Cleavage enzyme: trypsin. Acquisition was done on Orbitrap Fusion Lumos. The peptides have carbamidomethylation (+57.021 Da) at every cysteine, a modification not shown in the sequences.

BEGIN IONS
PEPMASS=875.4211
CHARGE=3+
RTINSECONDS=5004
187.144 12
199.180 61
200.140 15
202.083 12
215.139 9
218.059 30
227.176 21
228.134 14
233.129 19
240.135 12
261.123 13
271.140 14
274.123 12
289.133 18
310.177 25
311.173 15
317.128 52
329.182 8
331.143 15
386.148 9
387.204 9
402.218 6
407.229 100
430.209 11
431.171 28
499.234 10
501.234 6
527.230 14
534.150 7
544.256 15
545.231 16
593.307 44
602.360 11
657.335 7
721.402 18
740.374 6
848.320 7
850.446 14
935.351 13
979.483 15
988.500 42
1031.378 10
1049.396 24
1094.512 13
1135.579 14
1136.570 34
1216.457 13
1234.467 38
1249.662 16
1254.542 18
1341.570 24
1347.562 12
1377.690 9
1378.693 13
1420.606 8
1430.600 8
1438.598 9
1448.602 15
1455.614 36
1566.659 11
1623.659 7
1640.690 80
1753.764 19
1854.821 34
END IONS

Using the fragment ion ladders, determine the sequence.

Given a precursor m/z of 875.4211 and a charge of 3+, the neutral mass equals 2623.241 Da.

Reading from the C-terminal end, the y series starts at water plus a proton (19.018):
y2 310.177: +291.159 = a gap that may be K + Y (this step gives no order)
y3 407.229: +97.052 = P
y4 593.307: +186.078 = W
y5 721.402: +128.095 = K
y6 850.446: +129.044 = E
y7 979.483: +129.037 = E
y8 1094.512: +115.029 = D
y9 1254.542: +160.030 = C(+57.02)
y10 1341.570: +87.028 = S
y11 1455.614: +114.044 = N
y13 1640.690: +185.076 = a gap that may be A + N, or G + Q (this step gives no order)
y14 1753.764: +113.074 = L/I
y15 1854.821: +101.057 = T
From the final y ion to the whole peptide (MH+): 769.43 = a gap of unknown composition

Take a proton (1.007) as the start and read the b series from the N-terminus:
b2 227.176: +226.169 = possibly L/I + L/I
b3 387.204: +160.028 = C(+57.02)
b(n) 657.335: +270.131 = a gap that may be N + R (this step gives no order)

b 657.335 plus y 1854.821 differs from the neutral mass plus two protons by 113.10 = L/I

Combined: [226.169 Da]C[270.131 Da]LTL[185.076 Da]NSCDEEKWP[291.159 Da]. These steps give only the mass of each gap. Any L could be I.

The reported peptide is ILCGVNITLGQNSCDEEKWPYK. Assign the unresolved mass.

226.169 Da is IL, whose residues add up to 226.168.
270.131 Da is GVN, whose residues add up to 270.133.
185.076 Da is GQ, whose residues add up to 185.080.
291.159 Da is YK, whose residues add up to 291.158.
Its calculated mass is 2623.241 Da, and the precursor gives 2623.241.

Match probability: 99%
Peak labels: 187.14 IT-CO internal | 199.18 a2 | 200.14 NI-CO internal | 202.08 NS internal | 215.14 IT internal | 218.06 CG internal | 227.18 b2 | 228.13 NI internal | 233.13 PY-CO internal | 261.12 PY internal | 271.14 GVN internal | 274.12 LC internal | 310.18 y2 | 317.13 CGV internal | 329.18 NIT internal | 331.14 LCG internal | 387.20 b3 | 407.23 y3 | 430.21 LCGV internal | 431.17 CGVN internal | 534.15 CDEE internal | 593.31 y4 | 657.34 b6 | 721.40 y5 | 850.45 y6 | 979.48 y7 | 1094.51 y8 | 1254.54 y9 | 1341.57 y10 | 1438.60 y11-NH3 | 1455.61 y11 | 1566.66 y12-NH3 | 1623.66 y13-NH3 | 1640.69 y13 | 1753.76 y14 | 1854.82 y15